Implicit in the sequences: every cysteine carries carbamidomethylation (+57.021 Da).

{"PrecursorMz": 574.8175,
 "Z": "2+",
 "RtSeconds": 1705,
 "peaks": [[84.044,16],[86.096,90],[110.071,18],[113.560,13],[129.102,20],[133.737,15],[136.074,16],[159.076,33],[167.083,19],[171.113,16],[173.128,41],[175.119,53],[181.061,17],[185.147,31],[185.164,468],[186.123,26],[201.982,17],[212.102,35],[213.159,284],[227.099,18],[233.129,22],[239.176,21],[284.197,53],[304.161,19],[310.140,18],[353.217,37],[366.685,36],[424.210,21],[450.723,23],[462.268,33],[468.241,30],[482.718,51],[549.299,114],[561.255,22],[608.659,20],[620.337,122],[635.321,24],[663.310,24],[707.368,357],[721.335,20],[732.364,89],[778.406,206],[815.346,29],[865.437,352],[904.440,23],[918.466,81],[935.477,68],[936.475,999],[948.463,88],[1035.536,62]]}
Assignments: y1 +R (175.12), y4 +SLS (462.27), y5 +S (549.30), y6 +A (620.34), y7 +S (707.37), y8 +A (778.41), y9 +S (865.44), y10 +A (936.48), y11 +V (1035.54), b2 +LV (213.16), b3 +A (284.20), y10-H2O (918.47), b4-H2O (353.22), a2 (185.16), internal AS (159.08), internal VA (171.11), imm L/I (86.10)
Likeliest peptide: LVASASASSLSR - 99%
Modifications: none
Calculated monoisotopic mass: 1147.6197 Da
Intensity explained: 78%
Bond coverage: 9 of 11
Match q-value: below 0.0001
Organism: Toxoplasma gondii
Measured neutral mass: 1147.620 Da

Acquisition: organism=Toxoplasma gondii ME49. The study asks how formin 1 (FRM1) in Toxoplasma gondii is positioned at the parasite apex and regulated during the switch from intracellular replication to motility. Proteins bound to beads, likely co-purifying with FRM1, were identified by mass spectrometry; this revealed a complex with a protein methyltransferase. For digestion, trypsin was used. The measurements were made on Orbitrap Eclipse.